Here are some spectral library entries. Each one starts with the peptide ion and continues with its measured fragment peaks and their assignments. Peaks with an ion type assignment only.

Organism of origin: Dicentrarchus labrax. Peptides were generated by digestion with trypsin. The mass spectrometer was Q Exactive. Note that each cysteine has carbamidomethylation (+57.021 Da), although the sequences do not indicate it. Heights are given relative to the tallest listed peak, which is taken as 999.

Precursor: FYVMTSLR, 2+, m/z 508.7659
72.081 196 immonium V
74.061 21 immonium T
86.097 301 immonium L/I
104.053 39 immonium M
112.087 18 immonium R-17
120.081 999 immonium F
136.076 848 immonium Y
158.093 40 y1-17
173.129 30 SL-28 internal
175.119 145 y1
183.113 13 SL-18 internal
201.123 63 SL internal
203.121 45 VM-28 internal
231.116 23 VM internal
233.095 19 MT internal
235.144 68 YV-28 internal
263.139 21 YV internal
271.176 37 y2-17
283.144 979 a2
288.203 15 y2
311.139 375 b2
320.126 12 MTS internal
358.208 32 y3-17
375.234 56 y3
410.207 27 b3
458.272 13 y4-18
459.255 31 y4-17
476.283 229 y4
589.312 23 y5-18
590.298 13 y5-17
607.323 489 y5
688.382 24 y6-18
689.369 17 y6-17
706.391 599 y6
869.451 46 y7
Assignment confidence: firm, 99%

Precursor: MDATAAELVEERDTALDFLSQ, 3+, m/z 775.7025
173.092 80 AT internal
201.087 45 AE internal
201.123 44 LS internal
216.098 136 y2-18
217.082 355 y2-17
219.080 71 a2
226.118 61 ATA-18 internal
229.118 45 VE internal
234.108 999 y2
235.109 109 DF-28 internal
244.129 49 ATA internal
247.075 295 b2
263.103 88 DF internal
270.108 111 DAT-18 internal
272.123 39 AAE internal
288.119 59 DAT internal
300.155 49 ALD internal
314.171 39 AEL internal
318.112 208 b3
329.182 66 y3-18
347.192 55 y3
359.156 78 DATA internal
376.186 66 LDF internal
401.149 144 b4-18
419.159 85 b4
472.186 118 b5-18
490.197 78 b5
543.224 54 b6-18
561.234 56 b6
672.265 59 b7-18
690.276 93 b7
785.348 49 b8-18
803.361 72 b8
1148.560 40 y10-17
1603.720 52 b15
1831.837 112 b17
Assignment confidence: firm, 99%

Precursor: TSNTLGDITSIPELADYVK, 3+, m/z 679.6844
147.113 148 y1
161.092 128 a2
173.129 102 SI-28 internal
187.144 145 TL-28 internal
189.087 67 b2
197.128 93 TL-18 internal
199.107 119 PE-28 internal
201.123 167 SI internal
215.139 103 TL internal
227.103 246 PE internal
229.154 84 y2-17
340.186 148 IPE internal
386.166 65 b4-18
404.178 69 b4
409.244 96 y3
467.747 271 y8(2+)
499.250 77 b5-18
524.272 76 y4
526.250 216 PELAD internal
595.307 181 y5
661.317 85 a7
671.299 138 b7-18
689.311 321 b7
708.393 184 y6
784.378 100 b8-18
785.362 108 b8-17
837.432 100 y7
934.486 999 y8
Assignment confidence: firm, 99%

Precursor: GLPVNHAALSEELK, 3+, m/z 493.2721
102.055 119 immonium E
110.072 198 immonium H
129.102 276 y1-18
130.086 178 y1-17
143.118 999 a2
147.113 280 y1
169.133 193 PV-28 internal
171.113 161 b2
186.124 32 VN-28 internal
197.128 103 PV internal
201.123 62 LS internal
209.103 41 HA internal
214.119 58 VN internal
217.081 58 SE internal
224.114 38 NH-28 internal
252.109 88 NH internal
260.197 256 y2
311.171 121 PVN internal
346.124 85 SEE internal
371.229 59 y3-18
389.239 45 y3
436.569 56 y12(3+)
448.230 184 PVNH internal
459.209 36 LSEE internal
499.269 60 y9(2+)
519.263 67 PVNHA internal
556.289 68 y10(2+)
590.304 136 PVNHAA internal
605.314 212 y5
605.824 38 y11(2+)
654.351 121 y12(2+)
718.397 168 y6
789.434 276 y7
860.472 203 y8
997.532 66 y9
Assignment confidence: firm, 99%

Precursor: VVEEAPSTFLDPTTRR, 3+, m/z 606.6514
171.149 999 a2
175.119 454 y1
199.144 332 b2
315.688 227 y5(2+)
597.316 93 y10(2+)
613.341 207 y5-17
630.368 874 y5
645.843 402 y11(2+)
661.319 320 PSTFLD internal
681.362 164 y12(2+)
681.862 166 y12(2+) M+1
745.883 227 y13(2+)
801.399 208 y14-18(2+)
810.405 557 y14(2+)
859.941 103 y15(2+)
987.530 131 y8-18
1088.580 91 y9-18
Assignment confidence: firm, 99%